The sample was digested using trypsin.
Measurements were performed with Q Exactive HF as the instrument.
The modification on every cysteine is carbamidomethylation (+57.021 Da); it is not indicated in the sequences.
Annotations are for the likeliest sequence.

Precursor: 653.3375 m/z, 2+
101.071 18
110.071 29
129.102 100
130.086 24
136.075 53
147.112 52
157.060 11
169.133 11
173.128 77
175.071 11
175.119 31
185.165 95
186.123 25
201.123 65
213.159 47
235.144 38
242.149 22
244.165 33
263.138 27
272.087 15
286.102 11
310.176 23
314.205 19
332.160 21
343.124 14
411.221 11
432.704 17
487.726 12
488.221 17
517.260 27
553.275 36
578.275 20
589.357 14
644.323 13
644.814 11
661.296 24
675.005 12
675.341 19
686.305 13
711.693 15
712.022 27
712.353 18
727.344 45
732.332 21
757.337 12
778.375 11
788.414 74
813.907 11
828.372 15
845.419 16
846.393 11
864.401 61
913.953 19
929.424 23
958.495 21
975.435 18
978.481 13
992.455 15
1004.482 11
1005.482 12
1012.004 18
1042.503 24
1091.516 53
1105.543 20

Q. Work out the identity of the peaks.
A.
147.112,y1
310.176,y2
411.221,y3
727.344,y6
864.401,y7
432.704,y7^2
992.455,y8
1105.543,y9
553.275,y9^2
201.123,b2
314.205,b3
129.102,y1-18
130.086,y1-17
846.393,y7-18
975.435,y8-17
487.726,y8-18^2
488.221,y8-17^2
978.481,b9-18
173.128,a2
644.323,prec-18^2
644.814,prec-17^2
101.071,immonium Q
110.071,immonium H
136.075,immonium Y

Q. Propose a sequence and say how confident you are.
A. SILQHGQMTYK (0.99)

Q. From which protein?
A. Trifunctional purine biosynthetic protein adenosine-3 (A0A7M7G3M4), residues 433 to 443.

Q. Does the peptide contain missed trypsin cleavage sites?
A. None were missed.

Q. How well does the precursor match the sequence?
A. Compared with the calculated m/z (653.3346), the error amounts to +4.4 ppm.

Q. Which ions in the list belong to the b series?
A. b2 and b3.